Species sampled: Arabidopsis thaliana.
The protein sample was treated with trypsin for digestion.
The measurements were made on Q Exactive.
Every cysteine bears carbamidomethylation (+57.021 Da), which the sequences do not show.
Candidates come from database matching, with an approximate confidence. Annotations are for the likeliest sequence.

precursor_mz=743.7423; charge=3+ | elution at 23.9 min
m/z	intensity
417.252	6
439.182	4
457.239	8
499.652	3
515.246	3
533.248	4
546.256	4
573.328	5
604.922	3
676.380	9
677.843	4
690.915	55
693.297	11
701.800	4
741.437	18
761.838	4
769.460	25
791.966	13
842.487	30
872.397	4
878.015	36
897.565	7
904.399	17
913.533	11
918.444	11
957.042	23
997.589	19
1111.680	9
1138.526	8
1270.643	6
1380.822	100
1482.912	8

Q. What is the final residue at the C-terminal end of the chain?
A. K (lysine).

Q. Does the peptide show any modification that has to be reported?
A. Negative.

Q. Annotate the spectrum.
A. 417.252 is y4, 546.256 is b7, 573.328 is y6, 690.915 is y14++, 741.437 is y15++, 769.460 is y8, 791.966 is y16++, 842.487 is y17++, 878.015 is y18++, 897.565 is y9, 913.533 is y19++, 957.042 is y20++, 1111.680 is y11, 1380.822 is y14

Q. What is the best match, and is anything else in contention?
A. ASSASAATTTPATLTKPVGVNVGK
P(correct): 99%

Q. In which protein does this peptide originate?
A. Phospho-2-dehydro-3-deoxyheptonate aldolase (At1g22410, Q9SK84), residues 49 to 72 (shared; other genes: 2).

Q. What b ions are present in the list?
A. b7.